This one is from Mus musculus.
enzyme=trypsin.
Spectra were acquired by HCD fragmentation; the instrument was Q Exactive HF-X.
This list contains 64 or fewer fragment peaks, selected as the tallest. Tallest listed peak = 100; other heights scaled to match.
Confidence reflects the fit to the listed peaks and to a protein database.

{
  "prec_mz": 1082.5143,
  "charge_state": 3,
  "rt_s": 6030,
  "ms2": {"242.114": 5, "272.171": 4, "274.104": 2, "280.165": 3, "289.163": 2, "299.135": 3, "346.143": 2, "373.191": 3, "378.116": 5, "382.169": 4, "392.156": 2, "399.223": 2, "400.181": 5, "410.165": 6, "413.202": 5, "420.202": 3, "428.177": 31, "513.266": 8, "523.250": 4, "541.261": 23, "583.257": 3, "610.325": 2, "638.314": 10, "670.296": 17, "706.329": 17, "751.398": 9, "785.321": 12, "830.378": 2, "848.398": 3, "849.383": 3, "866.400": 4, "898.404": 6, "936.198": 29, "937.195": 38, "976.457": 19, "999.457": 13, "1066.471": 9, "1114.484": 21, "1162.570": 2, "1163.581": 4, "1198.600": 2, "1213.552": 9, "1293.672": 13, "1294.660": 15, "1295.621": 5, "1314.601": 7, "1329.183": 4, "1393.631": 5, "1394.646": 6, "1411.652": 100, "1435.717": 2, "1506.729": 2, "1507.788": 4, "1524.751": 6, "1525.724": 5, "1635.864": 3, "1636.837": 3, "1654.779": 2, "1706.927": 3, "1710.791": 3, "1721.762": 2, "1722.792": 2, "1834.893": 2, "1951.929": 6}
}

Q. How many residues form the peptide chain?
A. 30 residues.

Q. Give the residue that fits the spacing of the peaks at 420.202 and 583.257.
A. With a residue mass of 163.063, tyrosine (Y) matches the gap of 163.055.

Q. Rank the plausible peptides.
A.
- QMLTSSFASMPLPGSGEIPTVDTIDSYMNR [secure, 99%]

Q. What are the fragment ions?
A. internal PGS = 242.114 | internal SGE = 274.104 | y2 = 289.163 | internal PGSG = 299.135 | b3 = 373.191 | internal PTVD = 413.202 | y3 = 420.202 | internal PGSGE = 428.177 | internal PGSGEI = 541.261 | y4 = 583.257 | y5 = 670.296 | y12 2+ = 706.329 | y6 = 785.321 | b8-H2O = 848.398 | b8-NH3 = 849.383 | b8 = 866.400 | y7 = 898.404 | y18 2+ = 976.457 | y8 = 999.457 | b10-H2O = 1066.471 | y9 = 1114.484 | y10 = 1213.552 | y11 = 1314.601 | y12-H2O = 1393.631 | y12-NH3 = 1394.646 | y12 = 1411.652 | y13-H2O = 1506.729 | y13 = 1524.751 | y15 = 1710.791 | b17 = 1721.762 | b18 = 1834.893 | y18 = 1951.929

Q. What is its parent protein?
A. High mobility group protein 20A (Hmg20a, Q9DC33), residues 289 to 318.

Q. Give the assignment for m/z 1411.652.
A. Ion: y12. m/z: 1411.652. Corresponds to the last 12 residues (PTVDTIDSYMNR), charge 1+.

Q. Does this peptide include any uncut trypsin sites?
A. Missed sites: 0.